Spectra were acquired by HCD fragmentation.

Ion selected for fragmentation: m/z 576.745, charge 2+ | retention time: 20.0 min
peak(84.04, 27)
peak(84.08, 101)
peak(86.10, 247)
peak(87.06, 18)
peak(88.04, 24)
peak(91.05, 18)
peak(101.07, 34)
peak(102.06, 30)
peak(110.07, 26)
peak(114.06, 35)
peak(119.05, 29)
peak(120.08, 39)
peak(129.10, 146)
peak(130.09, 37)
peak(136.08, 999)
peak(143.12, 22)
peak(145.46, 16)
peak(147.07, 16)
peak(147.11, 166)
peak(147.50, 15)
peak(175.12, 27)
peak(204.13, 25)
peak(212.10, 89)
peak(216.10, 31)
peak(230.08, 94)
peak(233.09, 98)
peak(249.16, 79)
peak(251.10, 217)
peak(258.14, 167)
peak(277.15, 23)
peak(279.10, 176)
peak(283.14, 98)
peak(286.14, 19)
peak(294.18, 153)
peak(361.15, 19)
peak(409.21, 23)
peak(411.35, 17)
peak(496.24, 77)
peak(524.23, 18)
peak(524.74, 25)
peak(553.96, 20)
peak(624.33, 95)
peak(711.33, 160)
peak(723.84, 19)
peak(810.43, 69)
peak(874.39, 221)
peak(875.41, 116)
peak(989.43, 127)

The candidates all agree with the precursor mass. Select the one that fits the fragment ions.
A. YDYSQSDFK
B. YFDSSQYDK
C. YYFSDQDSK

YDYSQSDFK, choice A.

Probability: 99%
Peaks accounted for: 84.04 is imm. Q-NH3, 84.08 is imm. K-NH3, 88.04 is imm. D, 101.07 is imm. Q, 120.08 is imm. F, 129.10 is y_1-H2O, 130.09 is y_1-NH3, 136.08 is imm. Y, 147.11 is y_1, 216.10 is int SQ, 251.10 is a_2, 277.15 is y_2-NH3, 279.10 is b_2, 294.18 is y_2, 409.21 is y_3, 496.24 is y_4, 711.33 is y_6, 874.39 is y_7, 989.43 is y_8